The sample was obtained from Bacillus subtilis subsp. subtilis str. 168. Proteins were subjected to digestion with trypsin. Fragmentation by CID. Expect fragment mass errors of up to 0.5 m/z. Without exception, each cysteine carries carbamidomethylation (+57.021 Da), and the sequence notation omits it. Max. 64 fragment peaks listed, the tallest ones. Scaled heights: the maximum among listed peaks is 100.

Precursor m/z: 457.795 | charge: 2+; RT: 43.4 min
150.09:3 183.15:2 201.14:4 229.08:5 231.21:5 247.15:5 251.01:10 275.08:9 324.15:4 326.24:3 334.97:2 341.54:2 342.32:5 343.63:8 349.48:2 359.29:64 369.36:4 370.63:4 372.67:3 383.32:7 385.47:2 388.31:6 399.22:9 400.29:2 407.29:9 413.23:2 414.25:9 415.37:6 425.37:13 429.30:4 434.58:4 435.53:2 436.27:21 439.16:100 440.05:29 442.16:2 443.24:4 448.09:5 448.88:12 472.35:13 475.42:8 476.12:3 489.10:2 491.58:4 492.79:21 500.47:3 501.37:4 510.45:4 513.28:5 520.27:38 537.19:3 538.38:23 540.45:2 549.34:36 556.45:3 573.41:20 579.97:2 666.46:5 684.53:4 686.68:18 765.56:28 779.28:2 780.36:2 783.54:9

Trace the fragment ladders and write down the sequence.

Neutral precursor mass: 913.575 Da, from m/z 457.795 at charge 2+.

y series from the C-terminal end, starting value H2O + H+ (19.018):
y2 231.21: +212.19 = a gap that could be D + P, or L/I + V
y3 359.29: +128.08 = K/Q
y4 472.35: +113.06 = L/I
y5 573.41: +101.06 = T
y6 686.68: +113.27 = L/I
Interval from the last y ion to the full peptide (MH+): 227.90 = a gap that could be D + L/I, or E + V, or M + P, or N + N

The b ladder begins at 1.007 (a proton) and is read from the N-terminus:
b2 229.08: +228.07 = a gap that could be D + L/I, or E + V, or M + P, or N + N
b4 443.24: +214.16 = a gap that could be D + V, or L/I + T
b6 684.53: +241.29 = a gap that could be K/Q + L/I
b7 783.54: +99.01 = V
Remainder from the last b ion to MH+ minus water: 113.03 = L/I

What the steps support is (228.07 Da)LTL(K/Q)VL; they leave the rest open. Any L could be I.

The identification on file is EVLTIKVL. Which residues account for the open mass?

EV accounts for the 228.07 gap (calc. 228.111).
Whole peptide: calculated 913.585 Da, measured 913.575.

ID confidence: high, 99%
Interpreted peaks:
201.14,a(2)
229.08,b(2)
231.21,y(2)
324.15,b(3)-H2O
359.29,y(3)
443.24,b(4)
448.88,parent-H2O^2+
472.35,y(4)
538.38,b(5)-H2O
573.41,y(5)
666.46,b(6)-H2O
684.53,b(6)
686.68,y(6)
765.56,b(7)-H2O
783.54,b(7)